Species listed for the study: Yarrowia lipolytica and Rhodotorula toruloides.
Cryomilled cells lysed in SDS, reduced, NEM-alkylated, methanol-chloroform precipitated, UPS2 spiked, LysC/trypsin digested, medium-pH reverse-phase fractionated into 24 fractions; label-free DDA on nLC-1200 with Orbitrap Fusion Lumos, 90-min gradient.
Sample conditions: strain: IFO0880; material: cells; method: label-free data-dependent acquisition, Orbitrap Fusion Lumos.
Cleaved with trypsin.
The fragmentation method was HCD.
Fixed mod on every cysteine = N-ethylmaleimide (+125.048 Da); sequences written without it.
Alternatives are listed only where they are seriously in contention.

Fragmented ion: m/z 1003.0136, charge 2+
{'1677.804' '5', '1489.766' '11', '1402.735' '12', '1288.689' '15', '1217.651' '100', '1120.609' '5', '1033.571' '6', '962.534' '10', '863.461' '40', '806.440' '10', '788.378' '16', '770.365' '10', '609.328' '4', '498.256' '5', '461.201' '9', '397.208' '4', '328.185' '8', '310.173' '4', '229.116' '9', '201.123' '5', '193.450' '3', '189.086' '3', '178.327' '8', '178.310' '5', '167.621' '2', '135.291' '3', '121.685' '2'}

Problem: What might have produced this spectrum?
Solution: EVVSTSNAPSAVGPYSQAIK (secure)

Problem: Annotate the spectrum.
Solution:
806.440 → y7+
863.461 → y8+
962.534 → y9+
1033.571 → y10+
1120.609 → y11+
1217.651 → y12+
609.328 → y12++
1288.689 → y13+
1402.735 → y14+
1489.766 → y15+
229.116 → b2+
328.185 → b3+
788.378 → b8+
310.173 → b3-H2O+
397.208 → b4-H2O+
498.256 → b5-H2O+
770.365 → b8-H2O+
201.123 → a2+
189.086 → int ST

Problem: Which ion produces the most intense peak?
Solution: m/z: 1217.651 | Ion: y12+ | Description: the last 12 residues (PSAVGPYSQAIK), charge 1+

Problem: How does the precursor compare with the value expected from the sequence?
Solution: The expected m/z is 1003.0155, making the error -1.9 ppm.